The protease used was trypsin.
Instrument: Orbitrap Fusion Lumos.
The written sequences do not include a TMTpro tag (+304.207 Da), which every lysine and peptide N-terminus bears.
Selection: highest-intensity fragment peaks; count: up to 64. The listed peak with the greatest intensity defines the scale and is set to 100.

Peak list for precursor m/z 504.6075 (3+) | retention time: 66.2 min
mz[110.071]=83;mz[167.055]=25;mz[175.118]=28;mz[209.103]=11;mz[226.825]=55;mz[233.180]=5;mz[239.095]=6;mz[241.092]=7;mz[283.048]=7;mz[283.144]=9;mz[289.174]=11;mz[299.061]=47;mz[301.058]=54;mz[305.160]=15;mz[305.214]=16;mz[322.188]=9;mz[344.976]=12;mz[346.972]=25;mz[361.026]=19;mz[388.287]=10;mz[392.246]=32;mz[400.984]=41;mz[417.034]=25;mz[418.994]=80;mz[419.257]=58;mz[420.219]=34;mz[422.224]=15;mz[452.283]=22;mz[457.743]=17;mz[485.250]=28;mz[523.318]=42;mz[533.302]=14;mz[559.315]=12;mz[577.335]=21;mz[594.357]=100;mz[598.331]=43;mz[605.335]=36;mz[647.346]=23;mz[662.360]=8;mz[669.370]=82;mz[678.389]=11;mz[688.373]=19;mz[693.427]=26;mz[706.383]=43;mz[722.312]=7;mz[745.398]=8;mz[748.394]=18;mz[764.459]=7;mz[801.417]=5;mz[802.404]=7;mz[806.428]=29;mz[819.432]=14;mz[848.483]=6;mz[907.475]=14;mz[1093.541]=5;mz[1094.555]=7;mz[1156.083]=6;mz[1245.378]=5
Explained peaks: 110.071 immonium H; 669.370 y5; 419.257 b1; 598.331 y4; 706.383 b3; 605.335 b2; 806.428 y6; 175.118 y1; 485.250 y3; 577.335 a2; 688.373 b3-H2O; 457.743 b5++; 305.214 cleaved tag; 422.224 b4++; 305.160 y2-NH3; 907.475 y7; 678.389 a3; 322.188 y2
Top hit: NWTHAIYFR (prob. 99%)
Mods: only the fixed ones
Chemical formula: C66[13C]7H103N17[15N]2O16
Theoretical neutral mass: 1510.8006 Da
Mass error: +0.1 ppm
Bond coverage: 8 of 8
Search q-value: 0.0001
Precursor neutral mass: 1510.801 Da
Probable co-eluting peptide: FAAVATNLSTGR, charge 3, m/z 504.62; its peaks: 420.219 y4; 523.318 b2; 533.302 y5; 594.357 b3; 647.346 y6; 693.427 b4; 748.394 y7; 764.459 b5; 819.432 y8